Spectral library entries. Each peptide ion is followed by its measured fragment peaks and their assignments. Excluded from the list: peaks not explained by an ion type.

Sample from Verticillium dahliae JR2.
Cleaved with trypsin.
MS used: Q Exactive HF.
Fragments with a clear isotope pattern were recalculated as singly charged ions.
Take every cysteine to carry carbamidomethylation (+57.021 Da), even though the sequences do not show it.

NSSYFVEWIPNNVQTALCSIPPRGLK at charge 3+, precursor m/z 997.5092
(212.1030,54) (int PN)
(219.1501,51) (int FV-CO)
(247.1450,45) (int FV)
(271.1037,264) (b3-H2O)
(289.1124,45) (b3)
(311.1389,57) (int YF)
(316.1274,64) (int EW)
(326.1449,124) (int PNN)
(376.1849,67) (int FVE)
(398.1678,51) (int SYF)
(415.1975,102) (int VEW)
(425.2156,137) (int PNNV)
(434.1649,189) (b4-H2O)
(452.1794,40) (b4)
(553.2753,73) (int PNNVQ)
(562.2672,48) (int FVEW)
(570.3710,43) (y5)
(582.2213,48) (b5-NH3)
(599.2471,56) (b5)
(667.4252,999) (y6)
(681.2920,44) (b6-NH3)
(867.5410,88) (y8)
(924.5017,50) (y17-NH3++)
(1027.5723,163) (y9)
(1140.6541,116) (y10)
(1211.6893,97) (y11)
(1312.7383,179) (y12)
(1440.7935,166) (y13)
(1865.0074,965) (y17)
(1978.0870,152) (y18)
(2293.1912,44) (y20)
Confidence in the match: 0.99

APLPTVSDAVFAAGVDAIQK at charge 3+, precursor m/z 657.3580
(143.1179,145) (int AV-CO)
(147.1123,135) (y1)
(169.0968,68) (b2)
(171.1129,148) (int AV)
(191.1177,224) (int FA-CO)
(219.1125,208) (int FA)
(242.1519,76) (int IQ)
(257.1604,153) (y2-H2O)
(258.1442,292) (y2-NH3)
(275.1705,337) (y2)
(286.1385,54) (int DAV)
(343.1602,249) (int AGVD)
(388.2525,160) (y3)
(459.2922,200) (y4)
(500.2338,62) (int PTVSD)
(574.3199,300) (y5)
(579.3489,61) (b6)
(673.3868,154) (y6)
(730.4100,999) (y7)
(781.4055,238) (b8)
(801.4473,593) (y8)
(852.4512,465) (b9)
(872.4860,232) (y9)
(933.5021,62) (b10-H2O)
(951.5148,985) (b10)
(1019.5505,145) (y10)
(1098.5873,60) (b11)
Confidence in the match: 0.99